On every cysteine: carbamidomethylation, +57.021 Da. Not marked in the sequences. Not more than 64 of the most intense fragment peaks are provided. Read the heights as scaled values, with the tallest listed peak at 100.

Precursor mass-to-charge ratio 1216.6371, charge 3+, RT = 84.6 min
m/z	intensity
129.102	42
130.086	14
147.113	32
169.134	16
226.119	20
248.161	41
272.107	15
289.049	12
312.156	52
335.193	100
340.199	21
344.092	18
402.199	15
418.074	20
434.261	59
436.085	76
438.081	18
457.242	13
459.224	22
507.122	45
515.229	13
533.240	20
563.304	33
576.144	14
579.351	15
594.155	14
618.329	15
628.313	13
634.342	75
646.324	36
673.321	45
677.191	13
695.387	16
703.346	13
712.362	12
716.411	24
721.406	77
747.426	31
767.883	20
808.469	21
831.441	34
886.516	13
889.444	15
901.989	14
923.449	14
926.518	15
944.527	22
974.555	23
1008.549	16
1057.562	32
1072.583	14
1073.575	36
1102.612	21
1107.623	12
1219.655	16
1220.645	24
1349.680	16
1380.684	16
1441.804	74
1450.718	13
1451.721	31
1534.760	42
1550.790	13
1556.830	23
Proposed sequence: DKGTMLGKIEFEGQPVDFVDPNKQNLIAEVSTK, 0.99
Modifications: none | Formula: C161H259N41O53S | Calculated monoisotopic mass: 3646.8553 Da | Precursor mass error: +9.4 ppm | Share of listed intensity explained: 71% | From protein: Carbamoyl-phosphate synthase [ammonia], mitochondrial (CPS1, P31327) | Taxon: Homo sapiens | Order not fixed by the main ion series: D1-T4, G13-Q14, P15-D17, F18-V19, P21-K23, N25-L26
Fragment ions: 335.193 is y3; 721.406 is y13^2+; 634.342 is y6; 1441.804 is y13; 434.261 is y4; 312.156 is internal PVD; 673.321 is internal PVDFVD; 1534.760 is b14; 129.102 is y1-18; 248.161 is y2; 646.324 is b6; 1073.575 is b10; 831.441 is b8; 563.304 is y5; 147.113 is y1; 1057.562 is y19^2+; 747.426 is y7; 1220.645 is b11; 974.555 is y9; 1556.830 is y14; 459.224 is internal PVDF; 944.527 is b9; 340.199 is internal PNK; 1102.612 is y10; 533.240 is b5; 226.119 is b2-18; 767.883 is b14^2+; 695.387 is internal PNKQNL; 1349.680 is b12; 926.518 is b9-18; 618.329 is a6; 402.199 is b4; 901.989 is y16^2+; 923.449 is b17^2+; 130.086 is y1-17; 628.313 is b6-18; 515.229 is b5-18; 703.346 is b7

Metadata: The origin of the sample is Homo sapiens. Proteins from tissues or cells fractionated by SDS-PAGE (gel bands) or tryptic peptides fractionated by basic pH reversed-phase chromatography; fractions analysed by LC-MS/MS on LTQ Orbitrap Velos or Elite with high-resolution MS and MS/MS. Conditions of this sample: clinical group: histologically normal; time: fetal; material: liver; extract: basic reversed-phase peptide fractionation; method: basic reversed-phase fractionation, LTQ Orbitrap Elite; fraction: 32. Digested with trypsin. Spectra were acquired by HCD fragmentation.